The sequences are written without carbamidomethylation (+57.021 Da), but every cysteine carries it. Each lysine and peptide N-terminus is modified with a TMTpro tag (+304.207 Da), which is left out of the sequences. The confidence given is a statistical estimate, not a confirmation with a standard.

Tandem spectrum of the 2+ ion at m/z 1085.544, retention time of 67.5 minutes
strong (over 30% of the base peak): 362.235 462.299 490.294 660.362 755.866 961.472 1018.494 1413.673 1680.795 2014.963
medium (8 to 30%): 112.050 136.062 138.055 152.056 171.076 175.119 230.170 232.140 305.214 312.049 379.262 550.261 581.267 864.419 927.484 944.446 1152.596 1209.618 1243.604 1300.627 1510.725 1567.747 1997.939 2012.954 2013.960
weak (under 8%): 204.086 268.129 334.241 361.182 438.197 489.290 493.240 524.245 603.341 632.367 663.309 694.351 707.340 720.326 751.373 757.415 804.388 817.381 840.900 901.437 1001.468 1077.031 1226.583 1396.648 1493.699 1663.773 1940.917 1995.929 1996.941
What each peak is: {"y1 +R": 175.12, "y2 +G": 232.14, "y3 +E": 361.18, "y4 +Y": 524.25, "y5 +G": 581.27, "y6 +I": 694.35, "y7 +G": 751.37, "y8 +P[+15.9949]": 864.42, "y9 +P": 961.47, "y10 +G": 1018.49, "y12 +PQ": 1243.60, "y13 +G": 1300.63, "y14 +P[+15.9949]": 1413.67, "y14++": 707.34, "y15 +P": 1510.73, "y15++": 755.87, "y16 +G": 1567.75, "y17 +P[+15.9949]": 1680.80, "y17++": 840.90, "b1 +G": 362.24, "b2 +Q": 490.29, "b3 +P[+15.9949]": 603.34, "b4 +G": 660.36, "b5 +P": 757.42, "b7 +P[+15.9949]G": 927.48, "b9 +PQ": 1152.60, "b10 +G": 1209.62, "y9-NH3": 944.45, "y10-NH3": 1001.47, "y12-NH3": 1226.58, "y14-NH3": 1396.65, "y15-NH3": 1493.70, "y17-NH3": 1663.77, "a1": 334.24, "a2": 462.30, "a4": 632.37, "prec-NH3++": 1077.03, "int. P[+15.9949]G": 171.08, "int. P[+15.9949]GP": 268.13, "int. P[+15.9949]GPP[+15.9949]G": 438.20, "int. PP[+15.9949]GPQ": 493.24, "int. PP[+15.9949]GPQG": 550.26, "tag ion": 305.21}
What it could be:
* GQP[+15.9949]GPP[+15.9949]GPQGPP[+15.9949]GIGYEGR | 90%
PTMs: oxidation on P3, oxidation on P6 and oxidation on P12; Molecular formula: C88[13C]7H145N25[15N]2O31; Share of listed intensity explained: 72%; Backbone bonds with an ion: 17 of 18; Protein: Collagen alpha-1(XVIII) chain (COL18A1, P39060); Protein's organism: Homo sapiens; Neutral mass: 2169.073 Da; Order taken from the database: P8-Q9

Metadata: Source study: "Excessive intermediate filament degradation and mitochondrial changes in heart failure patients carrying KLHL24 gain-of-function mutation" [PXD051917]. Sample species: Homo sapiens. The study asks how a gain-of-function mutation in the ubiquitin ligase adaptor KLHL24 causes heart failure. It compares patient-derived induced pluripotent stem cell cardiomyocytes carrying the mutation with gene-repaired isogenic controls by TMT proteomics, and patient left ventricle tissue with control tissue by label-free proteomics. Protease: trypsin. MS instrument: Orbitrap Exploris 480 | fragmentation: HCD.